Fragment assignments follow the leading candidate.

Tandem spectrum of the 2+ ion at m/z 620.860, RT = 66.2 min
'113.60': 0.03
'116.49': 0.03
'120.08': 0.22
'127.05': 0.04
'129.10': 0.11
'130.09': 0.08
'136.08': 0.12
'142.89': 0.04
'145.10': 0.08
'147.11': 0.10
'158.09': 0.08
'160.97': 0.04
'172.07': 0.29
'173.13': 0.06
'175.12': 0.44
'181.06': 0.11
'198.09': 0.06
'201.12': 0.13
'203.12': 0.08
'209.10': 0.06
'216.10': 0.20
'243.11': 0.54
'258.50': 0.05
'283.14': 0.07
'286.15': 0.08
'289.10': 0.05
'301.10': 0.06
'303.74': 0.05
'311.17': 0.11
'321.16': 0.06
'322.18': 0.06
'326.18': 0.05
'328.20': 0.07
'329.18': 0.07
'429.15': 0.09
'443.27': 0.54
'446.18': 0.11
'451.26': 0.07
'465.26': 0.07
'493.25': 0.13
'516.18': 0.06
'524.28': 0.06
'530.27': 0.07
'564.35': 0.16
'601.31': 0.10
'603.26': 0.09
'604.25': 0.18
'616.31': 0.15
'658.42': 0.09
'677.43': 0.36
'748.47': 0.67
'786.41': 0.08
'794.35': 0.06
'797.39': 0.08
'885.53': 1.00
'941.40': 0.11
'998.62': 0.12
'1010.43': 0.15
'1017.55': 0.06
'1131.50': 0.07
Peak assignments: {"Imm-Y": 136.08, "y1-17": 158.09, "b2": 172.07, "y1": 175.12, "int. HA": 209.10, "b3": 243.11, "y2-17": 321.16, "int. AIH": 322.18, "y7^2": 443.27, "y3": 451.26, "b5": 493.25, "y4": 564.35, "y5": 677.43, "y6": 748.47, "y7": 885.53, "y8": 998.62}
Suggested sequence: GNAIHAILLYR [99%]
Modifications: none; Theoretical neutral mass: 1239.7088 Da; Matched intensity: 56%; Bonds covered: 8 of 10; Protein: Carnitine O-palmitoyltransferase 1, liver isoform (CPT1A, P50416); Position in protein: 273-283; Observed mass: 1239.705 Da; Cleavage: one end was not made by the enzyme

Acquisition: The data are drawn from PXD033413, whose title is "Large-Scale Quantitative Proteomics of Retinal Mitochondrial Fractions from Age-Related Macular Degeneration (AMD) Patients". Material from Homo sapiens was analysed. The sample: material: retinal pigment epithelium, organelle-enriched fraction; clinical group: early AMD (Minnesota Grading System stage 2). The proteins underwent trypsin digestion. Acquired on Orbitrap Fusion Lumos.